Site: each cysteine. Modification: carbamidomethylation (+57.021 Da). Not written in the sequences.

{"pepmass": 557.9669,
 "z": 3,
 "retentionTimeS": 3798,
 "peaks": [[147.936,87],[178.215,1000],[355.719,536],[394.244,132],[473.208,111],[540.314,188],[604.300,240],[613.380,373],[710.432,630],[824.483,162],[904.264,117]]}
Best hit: IPETYPFNPPK[GG]VR
Confidence: 0.90
Mods: a diglycine remnant of ubiquitin on K11; Chemical formula: C78H118N20O21; Precursor error: +0.5 ppm; Matched intensity: 54%; Protein: Ubiquitin-conjugating enzyme E2 K (UBE2K, P61086); Observed mass: 1670.879 Da
Fragment matches:
| m/z | ion |
|---|---|
| 355.719 | y5²⁺ |
| 604.300 | b5 |
| 613.380 | y4 |
| 710.432 | y5 |
| 824.483 | y6 |

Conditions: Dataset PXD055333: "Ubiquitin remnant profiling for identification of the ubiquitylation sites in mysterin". Origin (species): Homo sapiens. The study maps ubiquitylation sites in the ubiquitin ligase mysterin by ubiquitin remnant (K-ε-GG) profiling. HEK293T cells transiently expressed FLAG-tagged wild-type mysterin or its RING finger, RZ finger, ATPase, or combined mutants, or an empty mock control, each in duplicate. The sample: strain: HEK293T; material: cells; extract: K-ε-GG ubiquitin remnant peptide enrichment. Cleavage enzyme: trypsin. Instrument used: Orbitrap Fusion Lumos. Fragmentation used: HCD.